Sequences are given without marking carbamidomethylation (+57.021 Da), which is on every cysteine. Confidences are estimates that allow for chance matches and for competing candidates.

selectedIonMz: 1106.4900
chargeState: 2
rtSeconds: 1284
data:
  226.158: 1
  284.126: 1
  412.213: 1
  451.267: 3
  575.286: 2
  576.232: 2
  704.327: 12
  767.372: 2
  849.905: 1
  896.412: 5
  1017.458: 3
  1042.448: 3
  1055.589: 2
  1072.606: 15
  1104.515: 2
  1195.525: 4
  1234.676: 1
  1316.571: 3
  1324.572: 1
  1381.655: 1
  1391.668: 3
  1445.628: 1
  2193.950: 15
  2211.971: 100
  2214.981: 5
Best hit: KPGEYEPSESPDENSDYLR
Confidence: confident, 99%
PTMs: none
Theoretical neutral mass: 2210.9604 Da
Share of listed intensity explained: 76%
Bond coverage: 10 of 18
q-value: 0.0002
Protein's organism: Cucumis melo
Residues the ladder does not order: G3-E4, P7-S8, S10-D12, N14-D16, Y17-R19
Annotated peaks: 2211.971 -> precursor | 704.327 -> b6 | 896.412 -> y7 | 1195.525 -> y10 | 451.267 -> y3 | 1316.571 -> b12 | 1042.448 -> y18++ | 1017.458 -> b9 | 576.232 -> int PGEYE | 767.372 -> y6 | 575.286 -> b5 | 226.158 -> b2 | 1324.572 -> y11 | 1445.628 -> b13 | 412.213 -> b4 | 284.126 -> int PGE

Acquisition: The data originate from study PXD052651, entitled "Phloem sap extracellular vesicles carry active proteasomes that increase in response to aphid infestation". This one is from Cucumis melo var. momordica. Sample conditions: material: phloem sap extracellular vesicles. The proteins underwent trypsin digestion. The instrument in this experiment was TripleTOF 5600.